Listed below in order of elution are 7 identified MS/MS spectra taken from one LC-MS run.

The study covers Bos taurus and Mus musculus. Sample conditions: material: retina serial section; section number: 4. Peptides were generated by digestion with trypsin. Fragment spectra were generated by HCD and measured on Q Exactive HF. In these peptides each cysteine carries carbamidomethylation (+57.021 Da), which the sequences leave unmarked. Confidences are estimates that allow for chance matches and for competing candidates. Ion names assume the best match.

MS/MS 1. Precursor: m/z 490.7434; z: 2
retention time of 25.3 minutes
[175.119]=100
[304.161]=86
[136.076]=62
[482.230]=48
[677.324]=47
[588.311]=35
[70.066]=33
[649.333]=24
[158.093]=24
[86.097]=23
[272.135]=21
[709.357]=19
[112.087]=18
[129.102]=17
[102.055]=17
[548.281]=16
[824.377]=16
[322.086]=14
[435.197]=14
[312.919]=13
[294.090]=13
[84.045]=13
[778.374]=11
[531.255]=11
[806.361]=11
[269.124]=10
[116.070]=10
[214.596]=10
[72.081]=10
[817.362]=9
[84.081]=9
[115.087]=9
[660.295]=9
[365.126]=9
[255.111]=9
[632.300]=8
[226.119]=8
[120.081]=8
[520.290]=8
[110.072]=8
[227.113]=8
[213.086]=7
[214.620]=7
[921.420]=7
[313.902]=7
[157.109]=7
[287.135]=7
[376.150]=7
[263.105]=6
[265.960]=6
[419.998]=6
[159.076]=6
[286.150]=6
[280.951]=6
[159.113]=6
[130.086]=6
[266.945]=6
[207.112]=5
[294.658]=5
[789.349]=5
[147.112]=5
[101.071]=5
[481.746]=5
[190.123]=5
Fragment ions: 175.12 = y1, 304.16 = y2, 709.36 = y5, 824.38 = y6, 272.14 = b2, 435.20 = b3, 548.28 = b4, 677.32 = b5, 806.36 = b6, 157.11 = y1-H2O, 158.09 = y1-NH3, 286.15 = y2-H2O, 287.14 = y2-NH3, 255.11 = b2-NH3, 531.26 = b4-NH3, 660.30 = b5-NH3, 520.29 = a4, 649.33 = a5, 778.37 = a6, 482.23 = prec-NH3++, 84.05 = E-H2O immonium, 86.10 = L/I immonium, 102.06 = E immonium, 112.09 = R-NH3 immonium, 136.08 = Y immonium
Putative IDs: {"RDYIEER": "98%"}
Modified residues: none
Cleavages seen: 6 of 6

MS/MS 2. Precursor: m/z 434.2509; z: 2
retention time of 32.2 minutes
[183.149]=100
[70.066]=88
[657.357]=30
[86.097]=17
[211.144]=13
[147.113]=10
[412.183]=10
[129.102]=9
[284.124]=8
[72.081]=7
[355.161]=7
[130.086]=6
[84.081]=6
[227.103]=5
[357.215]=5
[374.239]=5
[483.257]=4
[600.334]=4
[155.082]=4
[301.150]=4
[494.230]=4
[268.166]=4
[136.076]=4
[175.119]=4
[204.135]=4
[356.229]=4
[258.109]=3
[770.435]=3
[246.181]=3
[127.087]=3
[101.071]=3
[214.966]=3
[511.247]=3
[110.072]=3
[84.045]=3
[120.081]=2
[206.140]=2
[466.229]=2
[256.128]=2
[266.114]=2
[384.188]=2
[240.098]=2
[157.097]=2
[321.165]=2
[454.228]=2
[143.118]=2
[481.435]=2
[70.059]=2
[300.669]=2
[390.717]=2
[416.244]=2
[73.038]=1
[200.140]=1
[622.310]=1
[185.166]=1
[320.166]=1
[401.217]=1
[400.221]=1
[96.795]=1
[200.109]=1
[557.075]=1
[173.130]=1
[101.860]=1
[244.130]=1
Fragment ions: 147.11 = y1, 246.18 = y2, 374.24 = y3, 600.33 = y5, 300.67 = y5++, 657.36 = y6, 770.44 = y7, 211.14 = b2, 268.17 = b3, 622.31 = b6, 129.10 = y1-H2O, 130.09 = y1-NH3, 356.23 = y3-H2O, 357.22 = y3-NH3, 183.15 = a2, 127.09 = internal GP-CO, 155.08 = internal GP, 227.10 = internal PE, 240.10 = internal EQ-H2O, 258.11 = internal EQ, 266.11 = internal GPE-H2O, 284.12 = internal GPE, 355.16 = internal PEQ, 412.18 = internal GPEQ, 454.23 = internal PEQV, 70.07 = P immonium, 72.08 = V immonium, 84.05 = E-H2O immonium, 84.08 = K-NH3 immonium, 86.10 = L/I immonium, 101.07 = Q immonium
Putative IDs: {"PIGPEQVK": "99%"}
Modified residues: none
Cleavages seen: 6 of 7

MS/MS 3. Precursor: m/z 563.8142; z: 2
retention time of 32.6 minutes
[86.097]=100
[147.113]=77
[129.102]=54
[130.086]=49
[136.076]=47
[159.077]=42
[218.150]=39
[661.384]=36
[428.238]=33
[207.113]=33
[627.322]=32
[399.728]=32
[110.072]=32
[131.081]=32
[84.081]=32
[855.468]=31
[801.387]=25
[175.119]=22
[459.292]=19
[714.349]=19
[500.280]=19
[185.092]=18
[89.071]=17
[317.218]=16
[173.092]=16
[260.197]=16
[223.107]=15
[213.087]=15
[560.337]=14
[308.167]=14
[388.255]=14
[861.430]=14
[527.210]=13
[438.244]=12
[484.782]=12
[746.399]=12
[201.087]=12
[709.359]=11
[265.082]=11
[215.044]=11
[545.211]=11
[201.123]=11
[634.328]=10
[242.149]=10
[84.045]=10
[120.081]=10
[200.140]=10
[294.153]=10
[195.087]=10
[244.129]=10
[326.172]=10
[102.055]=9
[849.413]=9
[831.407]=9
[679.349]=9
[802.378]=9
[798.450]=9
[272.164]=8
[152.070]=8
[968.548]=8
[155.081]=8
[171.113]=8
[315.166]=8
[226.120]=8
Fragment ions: 147.11 = y1, 260.20 = y2, 661.38 = y6, 798.45 = y7, 399.73 = y7++, 855.47 = y8, 428.24 = y8++, 968.55 = y9, 484.78 = y9++, 159.08 = b2, 272.16 = b3, 679.35 = b7, 129.10 = y1-H2O, 130.09 = y1-NH3, 849.41 = b9-H2O, 131.08 = a2, 171.11 = internal LG, 195.09 = internal GH, 242.15 = internal ALG, 294.15 = internal GHV, 84.08 = K-NH3 immonium, 86.10 = L/I immonium, 110.07 = H immonium
Putative IDs: {"SALGHVNSTIK": "99%"}
Modified residues: none
Cleavages seen: 7 of 10

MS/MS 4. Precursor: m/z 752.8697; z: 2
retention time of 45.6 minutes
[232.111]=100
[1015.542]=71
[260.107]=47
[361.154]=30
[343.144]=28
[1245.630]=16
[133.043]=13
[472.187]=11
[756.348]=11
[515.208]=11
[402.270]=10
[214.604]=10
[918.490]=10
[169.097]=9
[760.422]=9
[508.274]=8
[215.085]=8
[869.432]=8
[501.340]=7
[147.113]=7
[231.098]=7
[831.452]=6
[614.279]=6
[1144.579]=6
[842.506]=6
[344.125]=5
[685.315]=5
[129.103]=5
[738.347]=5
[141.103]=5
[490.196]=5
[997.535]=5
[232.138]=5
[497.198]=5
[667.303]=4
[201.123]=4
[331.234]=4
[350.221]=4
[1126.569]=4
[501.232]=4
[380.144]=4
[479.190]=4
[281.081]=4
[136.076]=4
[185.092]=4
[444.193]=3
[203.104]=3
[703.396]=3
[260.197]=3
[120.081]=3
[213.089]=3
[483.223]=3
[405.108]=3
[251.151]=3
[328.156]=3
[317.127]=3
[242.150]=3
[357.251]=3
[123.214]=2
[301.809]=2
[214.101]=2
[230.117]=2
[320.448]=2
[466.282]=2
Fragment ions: 147.11 = y1, 260.20 = y2, 331.23 = y3, 402.27 = y4, 501.34 = y5, 703.40 = y7, 760.42 = y8, 831.45 = y9, 918.49 = y10, 1015.54 = y11, 508.27 = y11++, 1144.58 = y12, 1245.63 = y13, 260.11 = b2, 361.15 = b3, 490.20 = b4, 129.10 = y1-H2O, 997.54 = y11-H2O, 1126.57 = y12-H2O, 343.14 = b3-H2O, 472.19 = b4-H2O, 133.04 = a1, 232.11 = a2, 185.09 = internal PS, 201.12 = internal VT, 203.10 = internal TE-CO, 213.09 = internal TE-H2O, 231.10 = internal TE, 242.15 = internal VAA, 515.21 = internal PSAGSD
Putative IDs: {"CVTEPSAGSDVAAIK": "99%"}
Modified residues: only the fixed ones
Cleavages seen: 12 of 14

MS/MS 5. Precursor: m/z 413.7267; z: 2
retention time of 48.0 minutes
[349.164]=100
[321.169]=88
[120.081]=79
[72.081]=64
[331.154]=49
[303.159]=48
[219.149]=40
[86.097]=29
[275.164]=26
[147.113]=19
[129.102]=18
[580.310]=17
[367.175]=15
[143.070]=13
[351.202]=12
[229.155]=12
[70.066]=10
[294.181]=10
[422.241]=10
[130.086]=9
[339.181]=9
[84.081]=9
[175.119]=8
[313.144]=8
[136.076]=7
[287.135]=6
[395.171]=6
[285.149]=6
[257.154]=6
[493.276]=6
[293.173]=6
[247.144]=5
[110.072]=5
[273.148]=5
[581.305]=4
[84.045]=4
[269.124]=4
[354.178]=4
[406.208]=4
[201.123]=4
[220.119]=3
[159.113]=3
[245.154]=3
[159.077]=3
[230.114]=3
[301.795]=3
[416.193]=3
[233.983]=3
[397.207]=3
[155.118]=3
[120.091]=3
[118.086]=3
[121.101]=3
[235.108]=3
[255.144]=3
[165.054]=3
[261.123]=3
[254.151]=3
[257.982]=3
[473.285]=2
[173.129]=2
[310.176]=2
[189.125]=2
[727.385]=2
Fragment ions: 147.11 = y1, 294.18 = y2, 351.20 = y3, 422.24 = y4, 493.28 = y5, 580.31 = y6, 727.39 = y7, 247.14 = b2, 129.10 = y1-H2O, 130.09 = y1-NH3, 219.15 = a2, 230.11 = internal SAA, 287.14 = internal SAAG, 72.08 = V immonium, 84.08 = K-NH3 immonium, 120.08 = F immonium
Putative IDs: {"VFSAAGFK": "98%"}
Modified residues: none
Cleavages seen: 7 of 7

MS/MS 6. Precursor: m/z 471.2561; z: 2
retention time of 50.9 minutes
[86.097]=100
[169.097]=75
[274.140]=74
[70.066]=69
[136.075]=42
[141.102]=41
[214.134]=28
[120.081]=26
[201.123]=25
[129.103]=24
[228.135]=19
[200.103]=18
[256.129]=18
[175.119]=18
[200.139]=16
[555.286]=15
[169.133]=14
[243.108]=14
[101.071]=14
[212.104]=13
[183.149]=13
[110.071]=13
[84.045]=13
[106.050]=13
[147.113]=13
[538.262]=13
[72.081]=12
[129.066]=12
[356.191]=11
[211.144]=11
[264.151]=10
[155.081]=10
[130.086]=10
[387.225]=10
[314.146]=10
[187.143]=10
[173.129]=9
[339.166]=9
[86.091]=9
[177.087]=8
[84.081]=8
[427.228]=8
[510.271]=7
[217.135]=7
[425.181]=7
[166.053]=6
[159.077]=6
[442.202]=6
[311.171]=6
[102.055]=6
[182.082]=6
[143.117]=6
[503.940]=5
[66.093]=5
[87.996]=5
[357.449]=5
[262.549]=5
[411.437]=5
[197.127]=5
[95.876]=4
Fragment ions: 106.05 = y1, 177.09 = y2, 274.14 = y3, 387.23 = y4, 129.07 = b2, 200.10 = b3, 442.20 = b5, 555.29 = b6, 159.08 = y2-H2O, 256.13 = y3-H2O, 425.18 = b5-NH3, 538.26 = b6-NH3, 101.07 = a2, 314.15 = internal AQN, 356.19 = internal QNI, 427.23 = internal AQNI, 70.07 = P immonium, 84.05 = Q-NH3 immonium, 86.10 = L/I immonium
Putative IDs: {"GAAQNIIPAS": "99%"}
Modified residues: none
Cleavages seen: 7 of 9

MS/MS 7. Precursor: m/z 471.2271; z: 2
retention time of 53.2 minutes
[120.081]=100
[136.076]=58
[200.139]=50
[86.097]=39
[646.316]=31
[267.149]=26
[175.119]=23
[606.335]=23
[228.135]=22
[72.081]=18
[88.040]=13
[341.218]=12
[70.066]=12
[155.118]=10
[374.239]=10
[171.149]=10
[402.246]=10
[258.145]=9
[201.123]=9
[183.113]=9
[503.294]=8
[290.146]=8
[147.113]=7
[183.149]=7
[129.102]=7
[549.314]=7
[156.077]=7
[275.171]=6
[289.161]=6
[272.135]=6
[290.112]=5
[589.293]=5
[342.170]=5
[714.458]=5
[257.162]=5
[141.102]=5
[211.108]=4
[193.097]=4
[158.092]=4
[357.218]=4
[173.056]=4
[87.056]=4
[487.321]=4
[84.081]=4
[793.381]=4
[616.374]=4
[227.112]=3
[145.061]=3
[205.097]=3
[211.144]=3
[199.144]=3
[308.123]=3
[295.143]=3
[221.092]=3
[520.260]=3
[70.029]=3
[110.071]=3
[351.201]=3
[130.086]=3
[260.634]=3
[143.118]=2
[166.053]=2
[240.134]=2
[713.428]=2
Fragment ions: 175.12 = y1, 290.15 = y2, 589.29 = y5, 646.32 = y6, 793.38 = y7, 295.14 = b2, 158.09 = y1-NH3, 272.14 = y2-H2O, 267.15 = a2, 228.14 = internal GGI, 86.10 = L/I immonium, 88.04 = D immonium, 120.08 = F immonium
Putative IDs: {"FFGGIEDR via the M+1 peak": "90%"}
Modified residues: none
Cleavages seen: 5 of 7